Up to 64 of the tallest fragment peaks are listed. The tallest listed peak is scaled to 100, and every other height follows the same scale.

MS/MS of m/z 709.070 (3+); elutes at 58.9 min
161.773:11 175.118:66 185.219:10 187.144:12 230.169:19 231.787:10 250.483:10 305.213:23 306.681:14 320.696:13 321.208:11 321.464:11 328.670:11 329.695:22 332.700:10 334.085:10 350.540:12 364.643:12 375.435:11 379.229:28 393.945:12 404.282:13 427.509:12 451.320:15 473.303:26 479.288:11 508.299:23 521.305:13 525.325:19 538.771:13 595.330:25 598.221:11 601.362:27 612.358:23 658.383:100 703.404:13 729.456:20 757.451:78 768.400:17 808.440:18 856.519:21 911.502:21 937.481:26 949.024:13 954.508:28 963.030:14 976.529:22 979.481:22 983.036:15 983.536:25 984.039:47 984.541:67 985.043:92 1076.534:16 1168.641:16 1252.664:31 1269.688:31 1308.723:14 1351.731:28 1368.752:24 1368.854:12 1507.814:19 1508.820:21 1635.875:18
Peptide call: (tmtpro)-PAQGVVTTLENVSPPRR 99%
Elemental formula: C86[13C]7H158N26[15N]2O28
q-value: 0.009
Neutral mass: 2124.188 Da
Order not fixed by the main ion series: P1-A2, T8-L9, E10-V12, P14-R16
Ions assigned: 175.118 y1 | 525.325 y4 | 612.358 y5 | 306.681 y5^2+ | 954.508 y8 | 1168.641 y10 | 1269.688 y11 | 1368.752 y12 | 473.303 b2 | 601.362 b3 | 658.383 b4 | 757.451 b5 | 856.519 b6 | 508.299 y4-NH3 | 595.330 y5-NH3 | 808.440 y7-NH3 | 937.481 y8-NH3 | 1252.664 y11-NH3 | 1351.731 y12-NH3 | 1507.814 y14-NH3 | 1635.875 y15-NH3 | 729.456 a5 | 305.213 tag ion | 1508.820 y14-NH3 iso1

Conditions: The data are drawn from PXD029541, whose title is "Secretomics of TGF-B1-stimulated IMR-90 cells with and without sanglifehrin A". Species of origin: Homo sapiens. Sample conditions: strain: IMR-90; material: lung fibroblast culture supernatant (secretome); method: TMT multiplexed, Orbitrap Fusion Lumos; extract: tryptic peptides. Protease for the digest: trypsin.